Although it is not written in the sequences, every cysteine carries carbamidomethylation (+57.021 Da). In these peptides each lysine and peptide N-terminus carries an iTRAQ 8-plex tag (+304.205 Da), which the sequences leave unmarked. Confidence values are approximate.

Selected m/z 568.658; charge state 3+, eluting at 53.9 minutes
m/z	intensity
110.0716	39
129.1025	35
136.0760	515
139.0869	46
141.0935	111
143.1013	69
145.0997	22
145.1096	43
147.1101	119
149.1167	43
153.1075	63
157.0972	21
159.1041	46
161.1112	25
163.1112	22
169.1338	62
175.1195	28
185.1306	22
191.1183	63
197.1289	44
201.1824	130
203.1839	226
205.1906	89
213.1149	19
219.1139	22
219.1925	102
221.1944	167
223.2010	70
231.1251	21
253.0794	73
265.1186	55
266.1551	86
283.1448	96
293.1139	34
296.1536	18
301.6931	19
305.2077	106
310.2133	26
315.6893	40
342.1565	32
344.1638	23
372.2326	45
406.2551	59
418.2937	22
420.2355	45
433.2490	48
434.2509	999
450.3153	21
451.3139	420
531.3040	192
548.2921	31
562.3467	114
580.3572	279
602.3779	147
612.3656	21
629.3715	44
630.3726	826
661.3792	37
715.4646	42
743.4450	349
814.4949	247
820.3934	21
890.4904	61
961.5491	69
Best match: EPVIAFYEK, 90%
Molecular formula: C67[13C]14H126N16[15N]2O21; Share of listed intensity explained: 66%; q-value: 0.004; Precursor neutral mass: 1702.952 Da; Termini: one end was not made by the enzyme; Order taken from the database: none
Assignments:
- 451.3139: y1
- 580.3572: y2
- 890.4904: y4
- 434.2509: b1
- 531.3040: b2
- 630.3726: b3
- 743.4450: b4
- 814.4949: b5
- 961.5491: b6
- 562.3467: y2-H2O
- 612.3656: b3-H2O
- 406.2551: a1
- 602.3779: a3
- 715.4646: a4
- 169.1338: internal PV-CO
- 197.1289: internal PV
- 265.1186: internal YE-CO
- 293.1139: internal YE
- 136.0760: imm(Y)
- 305.2077: cleaved tag

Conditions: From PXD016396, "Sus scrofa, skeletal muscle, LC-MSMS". Sample origin: Sus scrofa domesticus. Weaned piglets were fed a control diet (1.31% lysine), a lysine-deficient diet (0.83%), or a lysine-deficient diet followed by rescue with the control level, to test whether satellite cells and the mTORC1 pathway mediate lysine-driven muscle growth. Longissimus dorsi muscle from day 28 was analysed by 8-plex iTRAQ proteomics, with the three diet groups multiplexed in each run. The proteins were cleaved with trypsin. Spectra were recorded on Orbitrap Fusion using HCD fragmentation.